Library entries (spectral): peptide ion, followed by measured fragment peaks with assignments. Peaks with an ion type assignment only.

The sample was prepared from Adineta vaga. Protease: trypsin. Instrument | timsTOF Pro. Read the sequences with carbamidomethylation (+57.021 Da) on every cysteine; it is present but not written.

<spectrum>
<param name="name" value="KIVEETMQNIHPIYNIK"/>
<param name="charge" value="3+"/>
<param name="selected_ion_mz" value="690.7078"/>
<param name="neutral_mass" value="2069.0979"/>
<mzs>341.256 374.243 537.303 599.343 601.333 736.386 747.439 800.911 848.939 884.500 905.964 959.487 997.574 1073.530 1111.620 1186.613 1306.645 1323.672 1471.768 1711.850 1729.861 1828.919 1924.006 1942.013 2070.107</mzs>
<intensities>2 4 4 2 1 2 22 2 2 9 4 2 1 2 2 2 1 8 6 3 9 14 4 6 100</intensities>
<ann>"b3" "y3" "y4" "b5" "internal-PIYNI" "y12^2" "y6" "y13^2" "b14^2" "y7" "b15^2" "b8" "y8" "b9" "y9" "b10" "b11-17" "b11" "y12" "y14-18" "y14" "y15" "b16" "y16" "parent"</ann>
</spectrum>
Conf.: 99%

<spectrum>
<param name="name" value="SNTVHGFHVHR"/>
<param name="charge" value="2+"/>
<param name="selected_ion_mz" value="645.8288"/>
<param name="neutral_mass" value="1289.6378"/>
<mzs>285.119 303.130 312.177 384.189 411.248 511.263 539.258 548.305 596.281 636.820 695.374 715.347 743.348 752.394 872.429 880.403 889.455 979.476 988.523 1089.572 1116.534 1203.614 1290.649</mzs>
<intensities>3 3 2 3 2 2 4 5 2 7 4 2 2 24 2 2 32 2 6 5 2 2 100</intensities>
<ann>"b3-18" "b3" "y2" "b4-18" "y3" "a5" "b5" "y4" "b6" "parent-18^2" "y5" "a7" "b7" "y6" "y7-17" "b8" "y7" "b9" "y8" "y9" "b10" "y10" "parent"</ann>
</spectrum>
Conf.: 99%

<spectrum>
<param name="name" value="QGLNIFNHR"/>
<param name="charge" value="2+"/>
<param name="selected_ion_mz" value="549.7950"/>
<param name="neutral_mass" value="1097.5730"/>
<mzs>312.177 426.223 540.788 573.288 686.370 800.412 913.501</mzs>
<intensities>14 16 43 100 43 49 25</intensities>
<ann>"y2" "y3" "parent-18^2" "y4" "y5" "y6" "y7"</ann>
</spectrum>
Conf.: 99%